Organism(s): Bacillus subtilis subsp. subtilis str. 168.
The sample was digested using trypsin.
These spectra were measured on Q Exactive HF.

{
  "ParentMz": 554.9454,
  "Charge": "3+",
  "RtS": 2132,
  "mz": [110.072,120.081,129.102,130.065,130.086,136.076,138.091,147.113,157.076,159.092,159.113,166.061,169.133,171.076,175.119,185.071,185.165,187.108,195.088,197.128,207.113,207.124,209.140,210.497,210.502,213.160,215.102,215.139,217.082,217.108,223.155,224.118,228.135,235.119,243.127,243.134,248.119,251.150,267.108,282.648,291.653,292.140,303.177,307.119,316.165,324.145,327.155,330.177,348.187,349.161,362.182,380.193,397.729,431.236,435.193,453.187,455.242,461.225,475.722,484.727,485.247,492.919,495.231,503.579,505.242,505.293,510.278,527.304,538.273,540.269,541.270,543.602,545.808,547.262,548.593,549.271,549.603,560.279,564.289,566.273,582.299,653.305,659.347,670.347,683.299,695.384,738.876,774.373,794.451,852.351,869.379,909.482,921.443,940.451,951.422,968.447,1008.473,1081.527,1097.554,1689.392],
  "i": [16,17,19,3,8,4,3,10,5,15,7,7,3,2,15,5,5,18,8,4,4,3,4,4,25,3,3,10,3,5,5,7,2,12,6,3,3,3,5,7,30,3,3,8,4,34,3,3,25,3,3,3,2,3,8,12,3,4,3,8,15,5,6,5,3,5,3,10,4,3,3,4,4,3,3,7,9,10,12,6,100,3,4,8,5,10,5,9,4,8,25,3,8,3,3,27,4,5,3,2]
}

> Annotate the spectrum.
147.113 y1 +K, 348.187 y4 +GGS, 485.247 y5 +H, 243.127 y5²⁺, 582.299 y6 +P, 291.653 y6²⁺, 695.384 y7 +L, 794.451 y8 +V, 397.729 y8²⁺, 909.482 y9 +D, 455.242 y9²⁺, 1097.554 y11 +ST, 670.347 y13²⁺ +EL, 738.876 y14²⁺ +H, 492.919 y14³⁺, 324.145 b2 +WH, 453.187 b3 +E, 566.273 b4 +L, 653.305 b5 +S, 327.155 b5²⁺, 869.379 b7 +TD, 435.193 b7²⁺, 968.447 b8 +V, 484.727 b8²⁺, 1081.527 b9 +L, 541.270 b9²⁺, 129.102 y1-H2O, 130.086 y1-NH3, 330.177 y4-H2O, 564.289 y6-H2O, 282.648 y6-H2O²⁺, 475.722 b8-H2O²⁺, 538.273 a4, 940.451 a8, 549.271 precursor-NH3³⁺, 185.165 internal VL-CO, 187.108 internal DV-CO, 195.088 internal HG, 207.124 internal PH-CO, 213.160 internal VL, 215.102 internal DV, 215.139 internal EL-CO, 217.082 internal TD, 235.119 internal PH, 243.134 internal EL, 267.108 internal HE, 292.140 internal PHG, 349.161 internal PHGG, 362.182 internal HEL-H2O, 380.193 internal HEL, 110.072 Imm-H, 159.092 Imm-W, 549.603 precursor-NH3³⁺ M+1

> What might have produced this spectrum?
WHELSTDVLPHGGSK
Estimated probability: 0.99